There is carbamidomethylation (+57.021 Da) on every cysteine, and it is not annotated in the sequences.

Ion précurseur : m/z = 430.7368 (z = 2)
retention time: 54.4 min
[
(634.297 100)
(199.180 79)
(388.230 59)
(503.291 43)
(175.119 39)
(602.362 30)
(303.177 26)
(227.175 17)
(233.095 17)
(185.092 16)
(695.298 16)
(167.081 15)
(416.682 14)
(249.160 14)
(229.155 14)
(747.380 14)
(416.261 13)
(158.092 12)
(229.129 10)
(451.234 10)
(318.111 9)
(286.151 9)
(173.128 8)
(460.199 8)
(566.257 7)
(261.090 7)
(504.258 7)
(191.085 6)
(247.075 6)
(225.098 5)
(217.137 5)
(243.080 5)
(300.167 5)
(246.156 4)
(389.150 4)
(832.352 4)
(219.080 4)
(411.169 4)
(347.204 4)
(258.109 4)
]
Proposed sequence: LIMDAAAR, high
PTMs: none; Molecular formula: C36H65N11O11S; Matched intensity: 54%; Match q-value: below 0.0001; Precursor neutral mass: 859.459 Da; Residues the ladder does not order: M3-D4
Identified fragments: {"158.092": "y1-NH3+", "175.119": "y1+", "199.180": "a2+", "219.080": "MD-CO internal", "227.175": "b2+", "229.129": "y2-NH3+", "246.156": "y2+", "247.075": "MD internal", "258.109": "DAA internal", "300.167": "y3-NH3+", "318.111": "MDA internal", "388.230": "y4+", "389.150": "MDAA internal", "634.297": "y6+", "747.380": "y7+"}
Apparently also in the isolation window: EMVSIGAR, charge 2, m/z 431.73; its peaks: b2+ 261.090, y3+ 303.177, y4+ 416.261, y5+ 503.291, y6+ 602.362

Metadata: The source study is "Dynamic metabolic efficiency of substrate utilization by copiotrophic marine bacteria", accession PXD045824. Species in the dataset: Alteromonas macleodii and Ruegeria pomeroyi DSS-3. Sample details: strain: DSS-3; material: cells; medium: acetate. Enzyme used for proteolysis: trypsin. The peptides were measured on Orbitrap Fusion.